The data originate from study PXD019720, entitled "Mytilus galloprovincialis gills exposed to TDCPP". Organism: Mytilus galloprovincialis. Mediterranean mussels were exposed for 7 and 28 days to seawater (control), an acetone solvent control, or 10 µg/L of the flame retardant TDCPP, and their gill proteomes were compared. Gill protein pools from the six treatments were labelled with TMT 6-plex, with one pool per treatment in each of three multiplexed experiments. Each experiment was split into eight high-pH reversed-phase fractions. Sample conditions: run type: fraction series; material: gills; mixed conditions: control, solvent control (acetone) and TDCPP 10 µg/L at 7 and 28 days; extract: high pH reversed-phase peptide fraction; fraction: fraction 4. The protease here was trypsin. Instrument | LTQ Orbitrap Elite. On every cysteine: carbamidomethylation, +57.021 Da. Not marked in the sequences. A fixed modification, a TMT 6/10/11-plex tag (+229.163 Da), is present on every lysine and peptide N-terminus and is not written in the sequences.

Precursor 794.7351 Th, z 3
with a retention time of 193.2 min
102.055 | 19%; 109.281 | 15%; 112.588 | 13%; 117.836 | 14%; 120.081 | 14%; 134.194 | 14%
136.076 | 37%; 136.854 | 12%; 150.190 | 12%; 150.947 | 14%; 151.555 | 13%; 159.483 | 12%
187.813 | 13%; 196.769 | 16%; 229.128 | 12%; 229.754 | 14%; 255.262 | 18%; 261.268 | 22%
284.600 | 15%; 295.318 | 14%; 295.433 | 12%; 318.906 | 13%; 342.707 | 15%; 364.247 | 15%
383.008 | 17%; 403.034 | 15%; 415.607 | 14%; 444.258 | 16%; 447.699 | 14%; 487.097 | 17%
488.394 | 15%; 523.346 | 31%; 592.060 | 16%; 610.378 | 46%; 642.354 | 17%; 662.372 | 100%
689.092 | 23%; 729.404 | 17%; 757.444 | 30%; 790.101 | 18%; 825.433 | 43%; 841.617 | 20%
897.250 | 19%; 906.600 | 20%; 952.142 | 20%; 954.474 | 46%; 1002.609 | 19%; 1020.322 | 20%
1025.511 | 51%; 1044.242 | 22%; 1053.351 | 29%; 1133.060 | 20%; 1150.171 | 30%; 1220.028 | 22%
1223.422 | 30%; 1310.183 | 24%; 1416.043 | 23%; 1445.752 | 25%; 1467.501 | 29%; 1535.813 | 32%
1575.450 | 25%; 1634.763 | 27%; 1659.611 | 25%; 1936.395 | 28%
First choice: AVFDYEAVEQDEFSFK
Probability correct: 90%
Modified residues: only the fixed ones
Chemical formula: C105[13C]8H162N20[15N]2O34
Monoisotopic mass: 2381.1833 Da
Mass error: +0.1 ppm
Intensity explained: 29%
Bonds covered: 7 of 15
Observed mass: 2381.183 Da
Residues the ladder does not order: A1-D4, V8-E12, F15-K16
Fragment annotation: 102.055 is immonium E, 120.081 is immonium F, 136.076 is immonium Y, 523.346 is y2, 610.378 is y3, 662.372 is b4, 757.444 is y4, 825.433 is b5, 954.474 is b6, 1025.511 is b7